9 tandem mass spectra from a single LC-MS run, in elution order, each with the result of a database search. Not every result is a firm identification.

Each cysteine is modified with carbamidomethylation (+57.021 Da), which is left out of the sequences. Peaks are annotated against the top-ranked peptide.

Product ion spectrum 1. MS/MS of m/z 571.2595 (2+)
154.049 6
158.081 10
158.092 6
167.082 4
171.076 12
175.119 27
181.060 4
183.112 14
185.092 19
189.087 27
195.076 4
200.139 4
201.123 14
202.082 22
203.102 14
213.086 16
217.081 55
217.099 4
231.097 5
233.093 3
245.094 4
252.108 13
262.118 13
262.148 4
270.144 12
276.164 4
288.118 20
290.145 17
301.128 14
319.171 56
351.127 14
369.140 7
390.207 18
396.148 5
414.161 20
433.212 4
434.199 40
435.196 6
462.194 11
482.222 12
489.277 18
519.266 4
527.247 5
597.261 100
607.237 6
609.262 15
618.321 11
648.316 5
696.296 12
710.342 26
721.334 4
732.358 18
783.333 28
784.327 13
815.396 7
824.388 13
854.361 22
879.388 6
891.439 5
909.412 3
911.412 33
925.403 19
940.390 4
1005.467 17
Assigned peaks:
158.092 → y1-NH3
175.119 → y1
245.094 → b2-NH3
262.118 → b2
276.164 → y2
390.207 → y3
489.277 → y4
618.321 → y5
732.358 → y6
815.396 → y7-CH4SO
879.388 → y7
Top candidate: FNM[Oxidation]NEVNTR at M+1 (90%)

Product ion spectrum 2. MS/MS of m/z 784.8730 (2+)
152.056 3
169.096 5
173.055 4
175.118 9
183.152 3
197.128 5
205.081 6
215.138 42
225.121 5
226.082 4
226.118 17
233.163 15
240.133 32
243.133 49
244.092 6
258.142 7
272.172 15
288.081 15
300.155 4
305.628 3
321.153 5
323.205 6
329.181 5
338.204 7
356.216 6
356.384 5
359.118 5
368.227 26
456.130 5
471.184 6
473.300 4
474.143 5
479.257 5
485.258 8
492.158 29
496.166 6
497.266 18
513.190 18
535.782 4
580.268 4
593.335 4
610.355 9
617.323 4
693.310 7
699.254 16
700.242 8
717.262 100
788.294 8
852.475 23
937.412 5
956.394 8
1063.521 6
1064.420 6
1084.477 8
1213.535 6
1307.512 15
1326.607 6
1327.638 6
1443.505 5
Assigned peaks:
169.096 → internal PA
173.055 → internal N[Deamidated]G
205.081 → y2
215.138 → a2
225.121 → b2-H2O
226.118 → internal PQ
240.133 → internal PAA
243.133 → b2
244.092 → internal QN[Deamidated]
258.142 → internal EK
288.081 → internal N[Deamidated]GD
338.204 → b3-H2O
356.216 → b3
359.118 → y4-H2O
368.227 → internal KPAA
474.143 → y5-H2O
485.258 → b4
492.158 → y5
513.190 → internal PQN[Deamidated]GD
580.268 → internal PAAPQN[Deamidated]
699.254 → y7-H2O
700.242 → y7-NH3
717.262 → y7
788.294 → y8
852.475 → b8
956.394 → y10
1084.477 → y11
1213.535 → y12
1326.607 → y13
Top candidate: ELLEKPAAPQN[Deamidated]GDGE (95%)

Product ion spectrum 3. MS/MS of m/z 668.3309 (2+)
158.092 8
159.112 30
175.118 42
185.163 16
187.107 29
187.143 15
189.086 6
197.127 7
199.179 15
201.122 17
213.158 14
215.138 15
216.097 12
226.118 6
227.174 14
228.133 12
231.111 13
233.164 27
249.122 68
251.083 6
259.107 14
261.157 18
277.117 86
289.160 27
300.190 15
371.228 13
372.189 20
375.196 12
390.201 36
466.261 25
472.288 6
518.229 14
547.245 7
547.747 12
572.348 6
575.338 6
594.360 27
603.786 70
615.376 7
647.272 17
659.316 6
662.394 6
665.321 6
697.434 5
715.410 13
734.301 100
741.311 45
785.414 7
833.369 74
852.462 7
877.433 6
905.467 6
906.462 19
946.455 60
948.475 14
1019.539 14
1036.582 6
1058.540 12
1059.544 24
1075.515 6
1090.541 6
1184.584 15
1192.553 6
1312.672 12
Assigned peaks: no ion series assigned
Top candidate: unknown

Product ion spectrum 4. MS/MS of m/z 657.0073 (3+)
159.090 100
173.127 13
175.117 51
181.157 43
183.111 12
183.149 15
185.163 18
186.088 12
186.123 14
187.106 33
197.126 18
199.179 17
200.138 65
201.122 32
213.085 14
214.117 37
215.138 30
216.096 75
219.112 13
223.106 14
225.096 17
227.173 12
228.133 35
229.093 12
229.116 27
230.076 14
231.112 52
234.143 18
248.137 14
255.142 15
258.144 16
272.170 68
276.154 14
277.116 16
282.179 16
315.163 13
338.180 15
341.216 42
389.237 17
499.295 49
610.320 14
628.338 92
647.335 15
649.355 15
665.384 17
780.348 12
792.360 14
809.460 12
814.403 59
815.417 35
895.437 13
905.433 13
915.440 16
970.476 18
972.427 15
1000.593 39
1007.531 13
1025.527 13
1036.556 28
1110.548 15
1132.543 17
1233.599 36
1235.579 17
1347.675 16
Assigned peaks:
159.090 → W immonium
175.117 → y1
186.123 → a2
214.117 → b2
216.096 → internal TGG
255.142 → y2-NH3
272.170 → y2
338.180 → internal ISH
499.295 → y4
610.320 → y5-H2O
628.338 → y5
814.403 → y6
1007.531 → b11
1132.543 → y10
1233.599 → y11
Top candidate: VNAISHITGGGFWENIPR at M+1 (90%)

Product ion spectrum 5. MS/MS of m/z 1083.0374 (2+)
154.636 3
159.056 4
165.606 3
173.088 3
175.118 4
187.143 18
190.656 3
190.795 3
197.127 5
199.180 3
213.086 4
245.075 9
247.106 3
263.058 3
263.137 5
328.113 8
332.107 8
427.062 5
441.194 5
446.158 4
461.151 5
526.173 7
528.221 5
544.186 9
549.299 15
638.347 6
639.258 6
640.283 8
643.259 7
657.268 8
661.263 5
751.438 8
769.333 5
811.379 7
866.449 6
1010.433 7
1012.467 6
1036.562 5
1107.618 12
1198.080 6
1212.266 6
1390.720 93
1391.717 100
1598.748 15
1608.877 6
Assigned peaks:
332.107 → internal SED
461.151 → internal SEDE
638.347 → y5
643.259 → b6-H2O
661.263 → b6
751.438 → y6
866.449 → y7
1036.562 → y9
1107.618 → y10
1390.720 → y13
1391.717 → y13+i
Top candidate: VSEDETLPGEAGIDIYNLTK at M+1 (90%)

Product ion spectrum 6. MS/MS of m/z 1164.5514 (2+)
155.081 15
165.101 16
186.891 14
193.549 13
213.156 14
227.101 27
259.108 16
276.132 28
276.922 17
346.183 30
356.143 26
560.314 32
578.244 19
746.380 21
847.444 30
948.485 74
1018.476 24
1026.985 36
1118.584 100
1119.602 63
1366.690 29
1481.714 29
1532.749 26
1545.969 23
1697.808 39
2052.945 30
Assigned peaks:
227.101 → internal PE
259.108 → b2-NH3
276.132 → b2
346.183 → y3
356.143 → internal PEE
560.314 → y5
746.380 → y6
847.444 → y7
948.485 → y8
1018.476 → y18-NH3^2
1026.985 → y18^2
1118.584 → y10
1366.690 → y12
1481.714 → y13
1697.808 → y15
2052.945 → y18
Top candidate: FQPEEN[Deamidated]TDTFGLTTWTLNGR (80%); else FQPEENTDTFGLTTWTLNGR at M+1 (10%)
The extra dalton could be deamidation or an isotope peak.

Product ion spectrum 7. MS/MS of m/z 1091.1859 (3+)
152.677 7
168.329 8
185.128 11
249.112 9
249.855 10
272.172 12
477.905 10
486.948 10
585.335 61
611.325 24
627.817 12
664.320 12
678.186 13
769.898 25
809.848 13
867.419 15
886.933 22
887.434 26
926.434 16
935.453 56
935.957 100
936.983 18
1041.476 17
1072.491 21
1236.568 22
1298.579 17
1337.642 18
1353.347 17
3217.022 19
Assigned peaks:
272.172 → y2
611.325 → y5
886.933 → y16^2
887.434 → y16^2+i
935.453 → y17^2
935.957 → y17^2+i
1236.568 → y11
1337.642 → y12
Top candidate: NLNNDEYFVSGFPPPIQTGSFNGYPNQPR at M+2 (55%)

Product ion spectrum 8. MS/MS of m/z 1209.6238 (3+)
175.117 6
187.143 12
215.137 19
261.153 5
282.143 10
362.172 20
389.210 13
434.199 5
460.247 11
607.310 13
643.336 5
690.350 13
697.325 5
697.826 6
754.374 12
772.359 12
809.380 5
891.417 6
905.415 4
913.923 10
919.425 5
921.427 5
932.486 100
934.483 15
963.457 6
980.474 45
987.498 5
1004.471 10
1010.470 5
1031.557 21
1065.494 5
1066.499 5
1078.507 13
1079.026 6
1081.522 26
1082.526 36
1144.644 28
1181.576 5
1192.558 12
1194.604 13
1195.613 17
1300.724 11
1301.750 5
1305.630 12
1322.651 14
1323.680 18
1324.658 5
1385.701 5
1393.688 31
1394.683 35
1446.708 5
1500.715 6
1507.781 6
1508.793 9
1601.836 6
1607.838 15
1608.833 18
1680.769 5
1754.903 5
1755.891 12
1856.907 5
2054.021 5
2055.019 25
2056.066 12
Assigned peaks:
175.117 → y1
434.199 → internal GTQF
690.350 → y6-NH3
772.359 → b7
919.425 → b8
932.486 → y8
1031.557 → y9
1066.499 → b9
1144.644 → y10
1300.724 → y12
2056.066 → y19-H2O
Top candidate: APSM[Oxidation]QQLFFNNVGTQFVVNDAGVLVPQQVGTFR at M+2 (65%); else APSM[Oxidation]QQLFFNNVGTQFVVN[Deamidated]DAGVLVPQQVGTFR at M+1 (25%)
The extra dalton could be deamidation or an isotope peak.

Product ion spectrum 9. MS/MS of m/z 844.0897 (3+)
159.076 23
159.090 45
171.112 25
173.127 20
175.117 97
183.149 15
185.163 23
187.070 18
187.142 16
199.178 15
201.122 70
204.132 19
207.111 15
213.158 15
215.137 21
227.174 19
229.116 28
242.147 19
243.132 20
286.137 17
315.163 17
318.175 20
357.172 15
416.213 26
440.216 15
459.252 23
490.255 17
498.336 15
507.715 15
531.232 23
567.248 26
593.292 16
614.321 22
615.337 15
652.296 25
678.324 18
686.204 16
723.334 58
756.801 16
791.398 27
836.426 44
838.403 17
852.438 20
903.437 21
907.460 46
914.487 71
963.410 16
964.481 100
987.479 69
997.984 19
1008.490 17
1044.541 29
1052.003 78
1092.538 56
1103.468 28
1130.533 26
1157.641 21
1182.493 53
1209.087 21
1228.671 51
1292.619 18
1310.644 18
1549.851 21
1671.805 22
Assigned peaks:
171.112 → b2
175.117 → y1
242.147 → internal GAL
286.137 → internal GVE
315.163 → internal GTGV
614.321 → b7
652.296 → y5
723.334 → y6
836.426 → y7
838.403 → prec-NH3^3
907.460 → y8
964.481 → y9
987.479 → y19^2
1052.003 → y20^2
1092.538 → y10
1209.087 → y24^2
1292.619 → y12-H2O
1310.644 → y12
Top candidate: IGTGVEGLSAIEAAFQGALAYAQDR plus a sodium ion in place of a proton (+21.982 Da), site not determined (90%)

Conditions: Proteolytic enzyme: trypsin. Acquired on Q Exactive with HCD.